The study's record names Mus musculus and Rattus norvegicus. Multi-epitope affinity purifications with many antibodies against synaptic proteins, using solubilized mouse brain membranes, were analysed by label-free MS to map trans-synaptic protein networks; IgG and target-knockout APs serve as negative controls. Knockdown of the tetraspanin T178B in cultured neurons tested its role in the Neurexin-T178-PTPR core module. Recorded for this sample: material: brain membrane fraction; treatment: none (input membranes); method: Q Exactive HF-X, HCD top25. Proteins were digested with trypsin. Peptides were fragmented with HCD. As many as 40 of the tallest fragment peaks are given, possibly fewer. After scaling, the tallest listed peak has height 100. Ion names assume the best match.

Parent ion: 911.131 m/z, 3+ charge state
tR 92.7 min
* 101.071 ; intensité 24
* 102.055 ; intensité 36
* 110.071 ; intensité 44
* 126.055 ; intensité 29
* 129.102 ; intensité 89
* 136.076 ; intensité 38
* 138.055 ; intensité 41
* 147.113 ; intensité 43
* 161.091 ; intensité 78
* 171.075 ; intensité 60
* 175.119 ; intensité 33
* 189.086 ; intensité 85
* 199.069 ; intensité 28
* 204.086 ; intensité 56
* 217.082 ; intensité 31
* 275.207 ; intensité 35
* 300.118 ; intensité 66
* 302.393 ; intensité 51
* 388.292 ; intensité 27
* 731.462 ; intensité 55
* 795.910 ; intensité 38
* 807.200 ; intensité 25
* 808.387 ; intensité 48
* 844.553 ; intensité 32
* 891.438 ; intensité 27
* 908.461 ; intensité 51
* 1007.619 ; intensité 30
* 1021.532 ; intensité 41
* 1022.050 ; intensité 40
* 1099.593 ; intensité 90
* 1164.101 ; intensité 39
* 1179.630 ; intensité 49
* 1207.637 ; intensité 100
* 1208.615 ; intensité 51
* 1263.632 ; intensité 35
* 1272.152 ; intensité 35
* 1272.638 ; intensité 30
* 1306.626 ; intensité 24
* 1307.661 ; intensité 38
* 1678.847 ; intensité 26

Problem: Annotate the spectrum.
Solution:
- 147.113: y1
- 275.207: y2
- 388.292: y3
- 731.462: y6
- 844.553: y7
- 1007.619: y8
- 1179.630: y10
- 1678.847: y15
- 908.461: y16(2+)
- 1021.532: y18(2+)
- 1099.593: y20(2+)
- 1164.101: y21(2+)
- 1207.637: y22(2+)
- 1272.152: y23(2+)
- 189.086: b2
- 129.102: y1-H2O
- 1263.632: y23-NH3(2+)
- 1306.626: y24-H2O(2+)
- 171.075: b2-H2O
- 300.118: b3-H2O
- 161.091: a2
- 199.069: SE-H2O internal
- 217.082: SE internal
- 101.071: imm(Q)
- 102.055: imm(E)
- 110.071: imm(H)
- 136.076: imm(Y)
- 1022.050: y18(2+) iso1
- 1272.638: y23(2+) iso1

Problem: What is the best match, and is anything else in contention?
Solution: {"TSESEGVLLHGEGQQGDYITLELKK": 0.99}

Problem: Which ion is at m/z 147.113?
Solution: The ion at m/z 147.113 is y1, corresponding to the last residue (K), charge 1+.